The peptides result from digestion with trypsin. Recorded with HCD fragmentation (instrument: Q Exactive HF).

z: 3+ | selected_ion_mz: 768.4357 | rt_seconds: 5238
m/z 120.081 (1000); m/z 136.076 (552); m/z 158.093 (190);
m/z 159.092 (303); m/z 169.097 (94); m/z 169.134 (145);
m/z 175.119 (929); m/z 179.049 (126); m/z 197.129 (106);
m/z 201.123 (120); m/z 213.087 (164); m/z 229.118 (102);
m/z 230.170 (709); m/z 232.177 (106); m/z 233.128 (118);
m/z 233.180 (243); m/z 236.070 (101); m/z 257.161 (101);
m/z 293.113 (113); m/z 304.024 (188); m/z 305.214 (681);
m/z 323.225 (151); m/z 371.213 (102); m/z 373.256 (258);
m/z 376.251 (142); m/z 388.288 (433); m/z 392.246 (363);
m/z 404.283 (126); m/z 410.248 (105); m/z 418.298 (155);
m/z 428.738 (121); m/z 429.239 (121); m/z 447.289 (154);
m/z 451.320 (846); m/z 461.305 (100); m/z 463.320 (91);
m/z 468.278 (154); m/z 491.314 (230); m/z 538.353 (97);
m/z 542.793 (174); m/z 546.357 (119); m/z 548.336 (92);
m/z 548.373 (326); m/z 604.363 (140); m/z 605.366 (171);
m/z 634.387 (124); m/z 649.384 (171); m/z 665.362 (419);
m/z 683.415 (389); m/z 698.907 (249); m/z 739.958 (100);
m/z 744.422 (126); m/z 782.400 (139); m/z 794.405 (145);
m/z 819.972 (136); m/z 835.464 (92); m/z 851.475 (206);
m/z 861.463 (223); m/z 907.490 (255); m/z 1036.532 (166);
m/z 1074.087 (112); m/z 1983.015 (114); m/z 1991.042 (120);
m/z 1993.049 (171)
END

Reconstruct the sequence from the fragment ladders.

For precursor m/z 768.4357 and charge 3+: neutral mass 2302.285 Da.

Here is the y series, read from the C-terminus and starting from water plus a proton (19.018):
y1 175.119: +156.101 = R
y3 373.256: +198.137 = tentatively V + V
y5 665.362: +292.106 = a mass that would fit E + Y
y6 794.405: +129.043 = E
y7 907.490: +113.085 = L/I
y8 1036.532: +129.042 = E
Whole peptide (MH+) minus the last y ion: 1266.76 = a gap (residues unknown)

Reading the b ions from the N-terminus, with a proton (1.007) as the start:
b1 392.246: +391.239 = S with the terminal +304.21
b2 491.314: +99.068 = V
b4 649.384: +158.070 = a mass that would fit A + S, or G + T
b5 835.464: +186.080 = W

The complement of y 1036.532 lies 432.30 from b 835.464: K(+304.21)

These singly charged ions give only part of the sequence: (+304.21)-SV[158.070]WK(+304.21)ELE[292.106][198.137]R. Any L could be I.

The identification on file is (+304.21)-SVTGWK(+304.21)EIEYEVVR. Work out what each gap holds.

158.070: TG, 158.069 by calculation
292.106: YE, 292.106 by calculation
198.137: VV, 198.137 by calculation
The whole peptide comes to 2302.282 Da, against 2302.285 measured.

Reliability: 0.98
Peak labels: {"136.076": "imm Y", "158.093": "y1-17", "159.092": "imm W", "175.119": "y1", "257.161": "y2-17", "305.214": "cleaved tag", "373.256": "y3", "392.246": "b1", "463.320": "a2", "491.314": "b2", "634.387": "b6^2", "649.384": "b4", "665.362": "y5", "698.907": "b7^2", "794.405": "y6", "819.972": "b9^2", "835.464": "b5", "907.490": "y7", "1036.532": "y8"}